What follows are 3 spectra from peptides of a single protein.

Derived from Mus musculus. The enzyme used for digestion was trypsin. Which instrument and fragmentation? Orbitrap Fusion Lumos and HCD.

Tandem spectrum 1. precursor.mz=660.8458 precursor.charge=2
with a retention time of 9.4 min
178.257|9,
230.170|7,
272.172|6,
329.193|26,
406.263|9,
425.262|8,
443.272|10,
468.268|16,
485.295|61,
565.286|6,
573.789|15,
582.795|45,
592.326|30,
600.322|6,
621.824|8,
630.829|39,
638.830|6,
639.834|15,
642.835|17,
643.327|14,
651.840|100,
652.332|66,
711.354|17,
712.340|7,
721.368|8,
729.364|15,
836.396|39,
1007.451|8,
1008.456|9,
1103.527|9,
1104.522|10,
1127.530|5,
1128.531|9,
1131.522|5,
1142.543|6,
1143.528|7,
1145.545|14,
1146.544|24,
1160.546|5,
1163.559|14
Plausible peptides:
#1 (tmtpro)-TADEDRGPR (99%)
Ions assigned:
- 272.172: y2
- 329.193: y3
- 406.263: b1
- 468.268: y4-17
- 485.295: y4
- 573.789: b8^2+
- 592.326: b3
- 600.322: y5
- 651.840: parent-18^2+
- 652.332: parent-17^2+
- 711.354: y6-18
- 712.340: y6-17
- 721.368: b4
- 729.364: y6
- 836.396: b5

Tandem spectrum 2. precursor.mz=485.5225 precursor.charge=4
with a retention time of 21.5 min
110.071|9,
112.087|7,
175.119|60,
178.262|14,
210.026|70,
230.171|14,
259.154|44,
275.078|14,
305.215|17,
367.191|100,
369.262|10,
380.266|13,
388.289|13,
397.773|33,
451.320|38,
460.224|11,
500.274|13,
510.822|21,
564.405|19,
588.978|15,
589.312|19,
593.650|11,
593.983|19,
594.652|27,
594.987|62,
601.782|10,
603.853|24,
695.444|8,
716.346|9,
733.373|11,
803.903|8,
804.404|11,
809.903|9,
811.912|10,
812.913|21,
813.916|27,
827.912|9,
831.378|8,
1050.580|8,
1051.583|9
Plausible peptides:
#1 (tmtpro)-K(tmtpro)GPEADSEWRR (99%)
Ions assigned:
- 112.087: R-17 immonium
- 175.119: y1
- 259.154: y3^2+
- 305.215: intact tag
- 367.191: y5^2+
- 369.262: b1^2+
- 397.773: b2^2+
- 460.224: y7^2+
- 500.274: y3-17
- 510.822: b4^2+
- 601.782: y10^2+
- 603.853: b6^2+
- 716.346: y5-17
- 733.373: y5
- 831.378: y6-17

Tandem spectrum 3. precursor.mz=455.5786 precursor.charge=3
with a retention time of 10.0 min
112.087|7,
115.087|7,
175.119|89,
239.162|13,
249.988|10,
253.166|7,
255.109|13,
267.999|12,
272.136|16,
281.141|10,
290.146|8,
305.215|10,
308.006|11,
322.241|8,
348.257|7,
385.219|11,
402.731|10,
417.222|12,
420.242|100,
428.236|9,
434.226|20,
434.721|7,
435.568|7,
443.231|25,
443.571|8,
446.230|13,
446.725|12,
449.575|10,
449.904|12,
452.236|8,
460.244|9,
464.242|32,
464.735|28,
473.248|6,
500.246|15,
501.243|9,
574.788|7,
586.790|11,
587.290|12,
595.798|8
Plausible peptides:
#1 (tmtpro)-DLRDDRDR (98%)
Ions assigned:
- 112.087: R-17 immonium
- 175.119: y1
- 272.136: y2-18
- 281.141: y4^2+
- 290.146: y2
- 305.215: intact tag
- 385.219: int(LRD)
- 402.731: b4^2+
- 420.242: b1
- 428.236: y3-18
- 449.575: parent-18^3+
- 449.904: parent-17^3+
- 460.244: b5^2+
- 464.242: y7-18^2+
- 464.735: y7-17^2+
- 473.248: y7^2+
- 500.246: int(LRDD)
- 587.290: b7-17^2+

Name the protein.
Eukaryotic translation initiation factor 3 subunit A (Eif3a, P23116).

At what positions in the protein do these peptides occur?
KGPEADSEWRR (901-911), TADEDRGPR (1031-1039), DLRDDRDR (1252-1259).

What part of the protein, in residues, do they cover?
Together they cover 28 out of 1344 residues (2%).